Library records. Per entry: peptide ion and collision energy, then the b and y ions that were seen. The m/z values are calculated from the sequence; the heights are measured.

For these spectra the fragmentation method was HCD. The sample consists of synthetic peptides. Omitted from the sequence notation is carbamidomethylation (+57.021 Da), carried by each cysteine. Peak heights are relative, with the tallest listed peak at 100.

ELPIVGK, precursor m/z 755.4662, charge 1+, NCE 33
147.113 (9%) y1
204.134 (19%) y2
243.134 (21%) b2
303.203 (63%) y3
340.187 (33%) b3
416.287 (5%) y4
453.271 (17%) b4
513.340 (100%) y5
552.339 (10%) b5
609.361 (3%) b6
626.424 (7%) y6

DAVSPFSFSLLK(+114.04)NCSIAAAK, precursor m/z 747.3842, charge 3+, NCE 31
147.113 (15%) y1
187.071 (67%) b2
218.150 (14%) y2
286.140 (71%) b3
289.187 (14%) y3
360.224 (24%) y4
373.172 (28%) b4
538.779 (9%) y9++
560.340 (13%) y6
595.322 (15%) y10++
617.293 (4%) b6
651.864 (5%) y11++
695.380 (11%) y12++
720.371 (19%) y7
768.914 (9%) y13++
812.430 (27%) y14++
834.414 (42%) y8
885.964 (11%) y15++
934.490 (100%) y16++
978.006 (78%) y17++
1076.552 (42%) y9
1189.636 (41%) y10
1302.720 (12%) y11
1389.752 (17%) y12
1623.852 (6%) y14

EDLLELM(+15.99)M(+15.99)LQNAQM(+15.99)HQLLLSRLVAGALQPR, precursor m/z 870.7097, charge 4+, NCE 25
245.077 (20%) b2
358.161 (33%) b3
471.245 (20%) b4
600.288 (20%) b5
706.737 (7%) y19+++
713.372 (7%) b6
744.751 (20%) y20+++
787.438 (20%) y21+++
825.132 (20%) y22+++
874.144 (33%) y23+++
923.156 (80%) y24+++
923.476 (100%) b23+++
960.850 (80%) y25+++
1003.865 (87%) y26+++
1041.559 (27%) y27+++
1116.623 (7%) y20++

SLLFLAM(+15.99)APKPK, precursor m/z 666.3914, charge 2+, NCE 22
201.123 (67%) b2
244.166 (33%) y2
314.207 (67%) b3
461.276 (33%) b4
509.791 (33%) y9++
566.333 (100%) y10++
758.423 (67%) y7
871.507 (33%) y8
1018.575 (33%) y9